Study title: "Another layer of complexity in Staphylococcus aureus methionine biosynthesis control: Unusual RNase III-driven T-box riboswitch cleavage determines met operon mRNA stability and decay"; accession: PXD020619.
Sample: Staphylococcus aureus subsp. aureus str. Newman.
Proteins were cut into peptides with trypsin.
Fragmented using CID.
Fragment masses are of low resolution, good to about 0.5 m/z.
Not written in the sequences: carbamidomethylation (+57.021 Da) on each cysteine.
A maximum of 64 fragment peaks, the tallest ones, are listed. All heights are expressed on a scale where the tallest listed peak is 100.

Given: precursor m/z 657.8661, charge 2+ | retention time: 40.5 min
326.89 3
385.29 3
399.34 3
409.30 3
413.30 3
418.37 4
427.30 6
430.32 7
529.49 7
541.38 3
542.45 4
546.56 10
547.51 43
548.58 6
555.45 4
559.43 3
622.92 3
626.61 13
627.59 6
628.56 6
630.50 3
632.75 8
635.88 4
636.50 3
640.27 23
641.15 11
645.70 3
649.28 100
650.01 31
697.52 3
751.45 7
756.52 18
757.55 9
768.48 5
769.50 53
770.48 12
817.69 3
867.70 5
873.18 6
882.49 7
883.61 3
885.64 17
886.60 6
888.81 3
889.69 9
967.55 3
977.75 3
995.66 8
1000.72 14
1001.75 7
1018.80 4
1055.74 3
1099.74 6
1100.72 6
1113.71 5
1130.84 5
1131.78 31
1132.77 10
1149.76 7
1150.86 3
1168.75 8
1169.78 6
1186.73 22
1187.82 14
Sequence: KSVDEPLQTGIK (prob. 99%)
PTMs: none
Theoretical neutral mass: 1313.7191 Da
Matched intensity: 50%
Species: Staphylococcus aureus
Precursor neutral mass: 1313.718 Da
Residues the ladder does not order: P6-L7, T9-G10, I11-K12
Assignments: {"649.28": "parent-H2O++", "769.50": "b7", "1186.73": "y11", "756.52": "y7", "885.64": "y8", "1187.82": "y11 iso1", "1000.72": "y9", "770.48": "b7 iso1", "546.56": "y5", "757.55": "y7 iso1", "751.45": "b7-H2O", "430.32": "b4", "529.49": "y5-NH3", "1001.75": "y9 iso1", "886.60": "y8 iso1", "1099.74": "y10", "542.45": "b5-NH3", "418.37": "y4", "559.43": "b5", "1055.74": "b10", "413.30": "b4-NH3", "541.38": "b5-H2O"}